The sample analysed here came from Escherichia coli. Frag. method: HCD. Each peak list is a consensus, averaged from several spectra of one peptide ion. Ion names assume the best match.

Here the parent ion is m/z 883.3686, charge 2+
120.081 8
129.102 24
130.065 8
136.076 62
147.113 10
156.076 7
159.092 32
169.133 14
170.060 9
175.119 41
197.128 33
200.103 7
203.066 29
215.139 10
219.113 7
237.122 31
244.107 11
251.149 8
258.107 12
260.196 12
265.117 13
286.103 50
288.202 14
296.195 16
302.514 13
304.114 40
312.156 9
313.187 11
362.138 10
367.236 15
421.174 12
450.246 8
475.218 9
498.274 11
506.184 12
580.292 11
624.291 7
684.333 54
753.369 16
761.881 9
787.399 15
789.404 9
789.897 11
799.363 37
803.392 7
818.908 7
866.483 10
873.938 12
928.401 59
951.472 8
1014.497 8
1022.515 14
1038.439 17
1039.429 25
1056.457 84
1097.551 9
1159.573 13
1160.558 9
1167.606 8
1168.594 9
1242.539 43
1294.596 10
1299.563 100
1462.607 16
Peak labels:
mz,ion
175.119,y1 +R
288.202,y2 +I
684.333,y5 +STY[Nitro]
799.363,y6 +D
928.401,y7 +E
1056.457,y8 +Q
1242.539,y9 +W
1299.563,y10 +G
1462.607,y11 +Y
203.066,b2 +SD
304.114,b3 +T
1038.439,y8-H2O
1039.429,y8-NH3
286.103,b3-H2O
506.184,b5-H2O
237.122,internal TY-CO
244.107,internal GW
258.107,internal QE
265.117,internal TY
136.076,imm Y
159.092,imm W
Candidates:
#1 SDTYGWQEDSTY[Nitro]IR (almost certain)
Chemical formula: C75H104N20O30; Calculated monoisotopic mass: 1764.7227 Da; Cleavages seen: 10 of 13; Source protein: Aconitate hydratase A (acnA, P25516); Location: 628-641